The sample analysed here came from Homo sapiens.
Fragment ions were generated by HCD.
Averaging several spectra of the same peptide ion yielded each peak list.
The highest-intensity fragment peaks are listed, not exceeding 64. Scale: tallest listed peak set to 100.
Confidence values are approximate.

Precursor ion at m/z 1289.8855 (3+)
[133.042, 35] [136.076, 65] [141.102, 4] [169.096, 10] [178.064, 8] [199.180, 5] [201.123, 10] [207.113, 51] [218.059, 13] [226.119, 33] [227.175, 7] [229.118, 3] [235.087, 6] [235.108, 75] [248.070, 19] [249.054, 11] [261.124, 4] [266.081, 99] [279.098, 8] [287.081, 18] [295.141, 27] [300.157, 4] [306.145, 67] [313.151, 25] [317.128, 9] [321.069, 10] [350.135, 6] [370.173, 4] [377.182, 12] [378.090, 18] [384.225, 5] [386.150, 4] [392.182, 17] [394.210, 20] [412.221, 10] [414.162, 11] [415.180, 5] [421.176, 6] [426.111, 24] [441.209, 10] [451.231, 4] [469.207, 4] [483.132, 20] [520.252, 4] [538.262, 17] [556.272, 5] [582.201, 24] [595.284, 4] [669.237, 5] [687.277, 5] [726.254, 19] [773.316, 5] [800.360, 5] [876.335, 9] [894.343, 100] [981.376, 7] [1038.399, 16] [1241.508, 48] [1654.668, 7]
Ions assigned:
* 133.042 = immonium C(cam)
* 136.076 = immonium Y
* 141.102 = internal PA-CO
* 169.096 = internal PA
* 199.180 = internal LL-CO
* 201.123 = internal DI-CO
* 207.113 = a2
* 218.059 = internal GC(cam)
* 226.119 = internal PAG
* 227.175 = internal LL
* 229.118 = internal DI
* 235.108 = b2
* 248.070 = y2-H2O
* 266.081 = y2
* 279.098 = internal YD
* 300.157 = internal IEG
* 306.145 = b3
* 313.151 = internal GSPA
* 317.128 = internal VGC(cam)
* 321.069 = internal C(cam)C(cam)
* 350.135 = internal YAD
* 378.090 = internal GC(cam)C(cam)
* 392.182 = internal IYD
* 412.221 = internal PAGSV
* 414.162 = internal PSND
* 415.180 = internal DIEG
* 421.176 = internal AYAD
* 426.111 = y3
* 441.209 = a4
* 469.207 = b4
* 483.132 = y4
* 582.201 = y5
* 669.237 = y6
* 687.277 = internal PSNDC(cam)L
* 726.254 = y7
* 876.335 = y9-H2O
* 894.343 = y9
* 981.376 = y10
* 1038.399 = y11
* 1241.508 = b11
* 1654.668 = b15
Top hit: AYAYADEDEGRPSNDC(cam)LLIYDIEGVGSPAGSVGC(cam)C(cam)S
Reliability: 0.90
Mods: carbamidomethylation on C16, carbamidomethylation on C34 and carbamidomethylation on C35 | Formula: C161H243N43O62S3 | Calculated monoisotopic mass: 3866.6346 Da | Matched intensity: 85% | Backbone bonds with an ion: 14 of 35